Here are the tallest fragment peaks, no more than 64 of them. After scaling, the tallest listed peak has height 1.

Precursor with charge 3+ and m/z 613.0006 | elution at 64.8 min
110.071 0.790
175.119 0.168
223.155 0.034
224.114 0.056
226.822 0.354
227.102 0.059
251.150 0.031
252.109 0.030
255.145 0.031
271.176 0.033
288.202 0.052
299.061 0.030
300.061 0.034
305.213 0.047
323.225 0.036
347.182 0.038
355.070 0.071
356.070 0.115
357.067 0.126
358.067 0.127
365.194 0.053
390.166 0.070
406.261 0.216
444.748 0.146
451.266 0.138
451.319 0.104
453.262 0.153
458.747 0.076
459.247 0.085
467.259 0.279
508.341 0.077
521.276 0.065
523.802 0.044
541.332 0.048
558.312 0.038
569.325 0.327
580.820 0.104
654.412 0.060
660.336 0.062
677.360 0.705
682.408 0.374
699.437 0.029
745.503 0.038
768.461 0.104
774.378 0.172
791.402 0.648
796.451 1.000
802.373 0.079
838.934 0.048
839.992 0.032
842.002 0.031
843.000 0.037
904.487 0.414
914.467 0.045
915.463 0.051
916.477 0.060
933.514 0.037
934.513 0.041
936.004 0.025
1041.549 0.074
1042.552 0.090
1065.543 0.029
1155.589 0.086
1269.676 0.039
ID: (+304.21)-TYLNHLNPEYLR
Estimated confidence: 99%
PTMs: a TMTpro tag on the N-terminus
Elemental formula: C78[13C]7H130N20[15N]2O23
Calculated monoisotopic mass: 1835.9855 Da
Precursor error: -3.0 ppm
Observed mass: 1835.980 Da
Stretches of unproven order: P8-E9
Identified fragments: immonium H (110.071), y1+ (175.119), int. HL-CO (223.155), int. NH-CO (224.114), int. PE (227.102), int. HL (251.150), int. NH (252.109), y2-NH3+ (271.176), y2+ (288.202), cleaved tag (305.213), int. LNH (365.194), int. PEY (390.166), b1+ (406.261), y3+ (451.266), b5-NH3++ (458.747), b5-NH3++ 13C (459.247), b5++ (467.259), y8++ (521.276), b6++ (523.802), a2+ (541.332), b2+ (569.325), b7++ (580.820), a3+ (654.412), y5-NH3+ (660.336), y5+ (677.360), b3+ (682.408), a4+ (768.461), y6-NH3+ (774.378), y6+ (791.402), b4+ (796.451), y7+ (904.487), b5-NH3+ (916.477), b5+ (933.514), b5+ 13C (934.513), y8+ (1041.549), y8+ 13C (1042.552), y9+ (1155.589)

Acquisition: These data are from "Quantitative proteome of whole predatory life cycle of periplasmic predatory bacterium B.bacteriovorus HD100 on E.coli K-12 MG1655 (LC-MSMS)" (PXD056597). Sample origin: Bdellovibrio bacteriovorus HD100. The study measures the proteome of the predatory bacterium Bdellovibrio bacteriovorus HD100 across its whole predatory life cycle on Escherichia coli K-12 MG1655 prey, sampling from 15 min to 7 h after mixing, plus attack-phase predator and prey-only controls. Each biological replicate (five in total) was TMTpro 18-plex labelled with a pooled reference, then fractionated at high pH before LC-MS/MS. Recorded for this sample: strain: HD100 and K-12 MG1655; material: cell pellet; genotype: wild type; medium: Ca/HEPES buffer. Protein cleavage by trypsin. Which instrument? Orbitrap Fusion Lumos.